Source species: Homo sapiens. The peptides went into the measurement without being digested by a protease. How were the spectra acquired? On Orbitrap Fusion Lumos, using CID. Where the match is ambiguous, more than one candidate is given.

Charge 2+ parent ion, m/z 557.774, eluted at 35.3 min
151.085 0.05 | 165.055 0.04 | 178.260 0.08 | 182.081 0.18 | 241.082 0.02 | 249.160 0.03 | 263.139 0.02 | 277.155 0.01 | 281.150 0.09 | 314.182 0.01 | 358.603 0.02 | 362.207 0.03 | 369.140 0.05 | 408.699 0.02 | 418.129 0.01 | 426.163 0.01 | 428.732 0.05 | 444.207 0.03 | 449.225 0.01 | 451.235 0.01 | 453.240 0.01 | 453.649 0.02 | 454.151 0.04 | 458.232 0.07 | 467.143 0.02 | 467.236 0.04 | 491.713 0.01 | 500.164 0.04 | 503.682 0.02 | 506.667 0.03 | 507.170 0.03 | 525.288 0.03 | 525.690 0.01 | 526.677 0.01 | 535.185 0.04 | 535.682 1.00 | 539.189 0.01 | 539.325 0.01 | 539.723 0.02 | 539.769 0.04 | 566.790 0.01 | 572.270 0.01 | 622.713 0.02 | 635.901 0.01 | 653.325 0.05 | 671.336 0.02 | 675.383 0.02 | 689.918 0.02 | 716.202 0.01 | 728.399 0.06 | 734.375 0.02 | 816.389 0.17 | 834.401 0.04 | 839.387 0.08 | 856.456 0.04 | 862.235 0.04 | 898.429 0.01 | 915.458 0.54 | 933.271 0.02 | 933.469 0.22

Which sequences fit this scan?
EEQGKVYVY
Conf.: 0.99

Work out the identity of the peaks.
182.081 = y1 | 241.082 = b2-H2O | 263.139 = y2-H2O | 281.150 = y2 | 314.182 = internal QGK | 362.207 = internal VYV | 369.140 = b3-H2O | 408.699 = b7-H2O++ | 426.163 = b4-H2O | 428.732 = y7++ | 458.232 = b8-H2O++ | 467.236 = b8++ | 572.270 = b5 | 653.325 = b6-H2O | 671.336 = b6 | 728.399 = y6 | 816.389 = b7-H2O | 834.401 = b7 | 856.456 = y7 | 915.458 = b8-H2O | 933.469 = b8

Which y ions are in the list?
y1, y2, y6 and y7.

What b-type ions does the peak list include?
b5, b6, b7 and b8.

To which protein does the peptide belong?
Integrin alpha-1 (ITGA1, P56199), residues 521 to 529.

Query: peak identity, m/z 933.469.
The peak at m/z 933.469 is the ion b8, which here means the first 8 residues (EEQGKVYV), charge 1+.